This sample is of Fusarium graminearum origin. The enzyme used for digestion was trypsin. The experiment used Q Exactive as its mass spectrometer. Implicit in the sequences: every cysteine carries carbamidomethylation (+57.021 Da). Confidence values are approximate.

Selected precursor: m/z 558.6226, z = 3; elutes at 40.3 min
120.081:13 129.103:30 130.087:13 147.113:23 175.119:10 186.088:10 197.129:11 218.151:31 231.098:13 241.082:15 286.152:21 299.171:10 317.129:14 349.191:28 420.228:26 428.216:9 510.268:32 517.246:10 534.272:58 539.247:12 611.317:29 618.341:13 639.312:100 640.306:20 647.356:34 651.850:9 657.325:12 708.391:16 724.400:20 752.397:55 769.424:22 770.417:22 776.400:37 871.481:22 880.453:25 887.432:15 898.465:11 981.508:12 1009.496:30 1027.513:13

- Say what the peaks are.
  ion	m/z
y1	147.113
y2	218.151
y3	349.191
y4	420.228
y5	534.272
y6	647.356
y7	776.400
y11^2	651.850
y12^2	708.391
b5	657.325
b7	898.465
b8	1027.513
y1-H2O	129.103
y1-NH3	130.087
y5-NH3	517.246
y8-NH3	887.432
b2-H2O	241.082
b4-H2O	510.268
b5-H2O	639.312
b6-H2O	752.397
b7-H2O	880.453
b8-H2O	1009.496
a2	231.098
internal NA	186.088
internal RE	286.152
internal INA	299.171
internal NAM	317.129
internal EINA	428.216

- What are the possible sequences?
  EEIRELQEINAMAK (near certain)

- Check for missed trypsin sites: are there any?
  1, after R4.